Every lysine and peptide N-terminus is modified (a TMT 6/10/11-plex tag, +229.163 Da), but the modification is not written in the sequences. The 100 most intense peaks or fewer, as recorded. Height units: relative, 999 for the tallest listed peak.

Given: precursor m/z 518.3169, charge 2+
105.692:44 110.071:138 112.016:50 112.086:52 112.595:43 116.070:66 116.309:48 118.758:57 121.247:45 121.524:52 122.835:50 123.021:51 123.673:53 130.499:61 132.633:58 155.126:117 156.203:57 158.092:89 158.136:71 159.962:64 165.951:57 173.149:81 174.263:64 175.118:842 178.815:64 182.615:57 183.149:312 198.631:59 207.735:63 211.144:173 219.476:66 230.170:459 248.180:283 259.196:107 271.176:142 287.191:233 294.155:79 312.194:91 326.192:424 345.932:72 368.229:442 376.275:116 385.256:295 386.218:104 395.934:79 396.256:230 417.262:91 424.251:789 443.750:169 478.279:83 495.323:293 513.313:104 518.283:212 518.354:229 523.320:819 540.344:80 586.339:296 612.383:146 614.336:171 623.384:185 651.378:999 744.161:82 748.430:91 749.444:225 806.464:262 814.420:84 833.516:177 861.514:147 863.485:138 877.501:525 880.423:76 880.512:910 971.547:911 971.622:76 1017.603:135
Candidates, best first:
#1 GHVQPLR (low)
#2 GHVQPIR (low)
Neutral mass: 1034.619 Da
Annotation, taking the likeliest candidate: immonium H at 110.07, immonium R-NH3 at 112.09, y1-NH3 at 158.09, y1 at 175.12, int(PL-CO) at 183.15, int(PL) at 211.14, whole tag at 230.17, a1 at 259.20, y2-NH3 at 271.18, b1 at 287.19, b4²⁺ at 326.19, y3-NH3 at 368.23, y3 at 385.26, a2 at 396.26, b2 at 424.25, a3 at 495.32, y4 at 513.31, b3 at 523.32, y5 at 612.38, a4 at 623.38, b4 at 651.38, b5 at 748.43, y6 at 749.44, a6 at 833.52, b6 at 861.51

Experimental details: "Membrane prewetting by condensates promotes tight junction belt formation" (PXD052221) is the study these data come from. Material from Canis lupus familiaris was analysed. The proteins had been digested by trypsin. Source instrument: Orbitrap Fusion Lumos.